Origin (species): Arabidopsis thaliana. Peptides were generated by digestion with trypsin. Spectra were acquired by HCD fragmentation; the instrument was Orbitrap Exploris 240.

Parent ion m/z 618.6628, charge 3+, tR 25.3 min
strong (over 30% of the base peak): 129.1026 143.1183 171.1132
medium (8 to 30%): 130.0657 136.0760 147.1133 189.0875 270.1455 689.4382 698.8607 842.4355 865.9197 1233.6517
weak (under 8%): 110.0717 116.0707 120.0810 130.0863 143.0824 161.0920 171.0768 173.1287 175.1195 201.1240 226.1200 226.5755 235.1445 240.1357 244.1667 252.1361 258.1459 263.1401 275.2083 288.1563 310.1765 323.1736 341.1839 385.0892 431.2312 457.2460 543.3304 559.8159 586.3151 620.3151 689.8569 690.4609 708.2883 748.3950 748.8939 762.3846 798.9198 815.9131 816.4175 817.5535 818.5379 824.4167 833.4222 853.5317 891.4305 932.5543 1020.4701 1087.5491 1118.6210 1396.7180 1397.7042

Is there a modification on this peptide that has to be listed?
Yes, record deamidation on N7.

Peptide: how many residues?
Its length is 17 residues.

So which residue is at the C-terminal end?
Lysine, symbol K.

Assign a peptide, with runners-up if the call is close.
AVSTVYN(+0.98)GEDKPGFLKK
Confidence: 99%

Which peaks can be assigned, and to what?
| m/z | ion |
|---|---|
| 120.0810 | Imm-F |
| 129.1026 | y1-H2O |
| 130.0863 | y1-NH3 |
| 136.0760 | Imm-Y |
| 143.1183 | a2 |
| 147.1133 | y1 |
| 161.0920 | ST-CO internal |
| 171.0768 | ST-H2O internal |
| 171.1132 | b2 |
| 173.1287 | TV-CO internal |
| 189.0875 | ST internal |
| 201.1240 | TV internal |
| 235.1445 | VY-CO internal |
| 240.1357 | b3-H2O |
| 258.1459 | b3 |
| 263.1401 | VY internal |
| 270.1455 | VST-H2O internal |
| 275.2083 | y2 |
| 288.1563 | VST internal |
| 341.1839 | b4-H2O |
| 543.3304 | PGFLK internal |
| 559.8159 | y10 2+ |
| 689.4382 | y6 |
| 689.8569 | y12-H2O 2+ |
| 698.8607 | y12 2+ |
| 748.3950 | y13 2+ |
| 748.8939 | y13 2+ M+1 |
| 798.9198 | y14 2+ |
| 833.4222 | y15-H2O 2+ |
| 842.4355 | y15 2+ |
| 932.5543 | y8 |
| 1118.6210 | y10 |
| 1233.6517 | y11 |
| 1396.7180 | y12 |

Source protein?
Rhodanese-like domain-containing protein 4, chloroplastic (STR4, Q9M158), residues 174 to 190 (shared; other genes: 4).

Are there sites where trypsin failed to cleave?
Missed cleavages: 1; C-terminal to K16.